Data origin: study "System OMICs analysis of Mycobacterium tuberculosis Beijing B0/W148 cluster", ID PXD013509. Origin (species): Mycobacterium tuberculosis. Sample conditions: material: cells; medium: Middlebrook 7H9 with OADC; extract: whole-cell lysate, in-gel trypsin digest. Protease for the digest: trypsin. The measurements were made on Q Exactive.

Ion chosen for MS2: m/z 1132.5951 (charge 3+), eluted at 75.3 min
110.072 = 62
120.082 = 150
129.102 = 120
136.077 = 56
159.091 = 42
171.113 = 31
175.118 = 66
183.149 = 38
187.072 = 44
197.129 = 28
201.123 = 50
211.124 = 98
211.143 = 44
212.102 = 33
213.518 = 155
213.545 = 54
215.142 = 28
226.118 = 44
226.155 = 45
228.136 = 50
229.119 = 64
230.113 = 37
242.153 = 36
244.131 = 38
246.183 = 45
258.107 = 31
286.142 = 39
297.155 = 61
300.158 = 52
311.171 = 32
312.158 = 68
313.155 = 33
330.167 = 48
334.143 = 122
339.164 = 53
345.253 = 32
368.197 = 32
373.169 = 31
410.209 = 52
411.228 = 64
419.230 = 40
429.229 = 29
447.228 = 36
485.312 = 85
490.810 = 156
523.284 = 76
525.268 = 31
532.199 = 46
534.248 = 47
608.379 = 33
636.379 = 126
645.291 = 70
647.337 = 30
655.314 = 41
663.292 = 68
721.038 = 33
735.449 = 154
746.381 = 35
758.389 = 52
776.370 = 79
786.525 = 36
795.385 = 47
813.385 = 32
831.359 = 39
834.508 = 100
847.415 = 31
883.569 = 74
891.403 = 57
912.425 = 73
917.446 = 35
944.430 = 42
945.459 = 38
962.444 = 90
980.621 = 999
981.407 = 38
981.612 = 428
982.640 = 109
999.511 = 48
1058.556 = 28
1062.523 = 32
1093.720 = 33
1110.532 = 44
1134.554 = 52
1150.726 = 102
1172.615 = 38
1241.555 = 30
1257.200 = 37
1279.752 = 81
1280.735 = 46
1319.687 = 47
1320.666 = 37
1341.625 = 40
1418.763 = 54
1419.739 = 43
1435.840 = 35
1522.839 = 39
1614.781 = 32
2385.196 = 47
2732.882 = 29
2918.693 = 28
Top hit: ADFLSELDAPAQAGTESAVSGVEGLPPGSALLVVK (90%)
Chemical formula: C150H243N37O52
Calculated mass: 3394.7508 Da
Bond coverage: 15 of 34
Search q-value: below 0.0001
From protein: Glycogen accumulation regulator GarA (garA, P9WJA9)
Interpreted peaks: 120.082 immonium F, 129.102 y(1)-18, 187.072 b(2), 212.102 internal AGT-18, 226.118 internal VSG-18, 230.113 internal AGT, 244.131 internal VSG, 246.183 y(2), 286.142 internal GVE, 297.155 internal PAQ, 300.158 internal LDA, 312.158 internal LSE-18, 330.167 internal LSE, 334.143 b(3), 339.164 internal PPGS, 345.253 y(3), 373.169 internal SGVE, 419.230 a(4), 447.228 b(4), 490.810 y(10)^2, 523.284 internal PPGSAL, 534.248 b(5), 645.291 b(6)-18, 663.292 b(6), 776.370 b(7), 883.569 y(9), 891.403 b(8), 944.430 b(9)-18, 962.444 b(9), 980.621 y(10), 1150.726 y(12), 1241.555 b(12)-17, 1279.752 y(13), 1435.840 y(15), 1522.839 y(32)-18^2